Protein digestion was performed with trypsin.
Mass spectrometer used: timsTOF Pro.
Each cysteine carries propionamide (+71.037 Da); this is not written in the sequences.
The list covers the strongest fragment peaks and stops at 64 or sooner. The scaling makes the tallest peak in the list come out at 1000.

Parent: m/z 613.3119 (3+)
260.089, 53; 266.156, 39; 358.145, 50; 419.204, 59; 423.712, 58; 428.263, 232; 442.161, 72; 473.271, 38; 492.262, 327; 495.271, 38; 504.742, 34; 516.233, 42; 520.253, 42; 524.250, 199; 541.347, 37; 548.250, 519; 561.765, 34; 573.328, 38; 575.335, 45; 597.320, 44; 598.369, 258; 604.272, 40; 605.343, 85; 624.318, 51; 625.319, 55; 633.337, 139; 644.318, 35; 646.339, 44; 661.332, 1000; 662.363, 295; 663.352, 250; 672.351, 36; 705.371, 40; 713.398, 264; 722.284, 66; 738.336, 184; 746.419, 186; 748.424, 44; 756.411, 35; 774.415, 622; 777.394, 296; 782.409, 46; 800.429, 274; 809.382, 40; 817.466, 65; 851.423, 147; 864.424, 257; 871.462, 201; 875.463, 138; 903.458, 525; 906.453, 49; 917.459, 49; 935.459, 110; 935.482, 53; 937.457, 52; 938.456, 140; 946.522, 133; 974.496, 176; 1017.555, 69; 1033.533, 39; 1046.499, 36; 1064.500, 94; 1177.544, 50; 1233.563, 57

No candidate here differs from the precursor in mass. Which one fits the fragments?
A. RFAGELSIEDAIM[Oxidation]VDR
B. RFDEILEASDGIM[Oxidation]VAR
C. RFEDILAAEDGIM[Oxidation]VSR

B: RFDEILEASDGIM[Oxidation]VAR. Totals of matched b and y ions: 0 for A, 14 for B and 4 for C.

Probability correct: 99%
Fragment ions:
661.332: b5
774.415: b6
903.458: b7
548.250: b4
492.262: y4
777.394: y7
662.363: y6
800.429: y8-CH4SO
713.398: y7-CH4SO
598.369: y6-CH4SO
864.424: y8
428.263: y4-CH4SO
871.462: y9-CH4SO
524.250: y10-NH3²⁺
746.419: a6
738.336: b13-H2O²⁺
974.496: b8
633.337: a5
875.463: a7
935.459: y9
1064.500: y10
605.343: y5
419.204: b3
423.712: y8-H2O²⁺
1233.563: b11
260.089: int. SDG
917.459: y9-H2O
520.253: a4
541.347: y5-CH4SO
1046.499: y10-H2O
756.411: b6-H2O